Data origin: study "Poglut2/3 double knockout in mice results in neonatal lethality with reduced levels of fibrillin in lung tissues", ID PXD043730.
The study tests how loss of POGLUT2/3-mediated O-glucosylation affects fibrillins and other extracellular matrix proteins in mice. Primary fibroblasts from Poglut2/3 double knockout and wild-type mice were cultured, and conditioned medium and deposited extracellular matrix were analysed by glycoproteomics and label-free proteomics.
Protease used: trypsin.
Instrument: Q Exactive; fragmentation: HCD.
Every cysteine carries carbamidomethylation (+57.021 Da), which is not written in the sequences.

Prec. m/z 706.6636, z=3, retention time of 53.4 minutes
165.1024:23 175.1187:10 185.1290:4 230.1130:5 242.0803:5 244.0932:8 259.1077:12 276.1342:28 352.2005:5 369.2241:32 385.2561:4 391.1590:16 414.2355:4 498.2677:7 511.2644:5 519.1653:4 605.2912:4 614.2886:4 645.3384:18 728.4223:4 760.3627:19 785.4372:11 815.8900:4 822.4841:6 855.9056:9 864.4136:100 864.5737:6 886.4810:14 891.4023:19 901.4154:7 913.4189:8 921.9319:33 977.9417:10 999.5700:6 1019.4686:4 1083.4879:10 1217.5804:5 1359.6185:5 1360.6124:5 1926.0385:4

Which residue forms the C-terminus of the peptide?
Arginine (R).

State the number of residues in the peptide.
It has 17 residues.

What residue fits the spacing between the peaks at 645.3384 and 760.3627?
Peak-to-peak difference 115.0243; matches aspartate (D), residue mass 115.0269.

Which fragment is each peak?
175.1187 y(1) +R
369.2241 y(3) +PP
498.2677 y(4) +E
645.3384 y(5) +F
760.3627 y(6) +D
891.4023 y(7) +M
1019.4686 y(8) +Q
815.8900 y(13)++
864.4136 y(14)++ +P
921.9319 y(15)++ +D
276.1342 b(2) +FQ
391.1590 b(3) +D
901.4154 b(7)
614.2886 b(10)++ +PTQ
352.2005 y(3)-NH3
855.9056 y(14)-NH3++
913.4189 y(15)-NH3++
259.1077 b(2)-NH3
605.2912 b(10)-H2O++
230.1130 TQ internal
244.0932 QD internal
511.2644 PQRE internal

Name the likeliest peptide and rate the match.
{"FQDPQREPTQMDFEPPR": "99%"}

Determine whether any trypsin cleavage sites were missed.
No cut occurred after R6, so the count is 1.

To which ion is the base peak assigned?
That peak, m/z 864.4136, is y(14)++: the last 14 residues (PQREPTQMDFEPPR), charge 2+.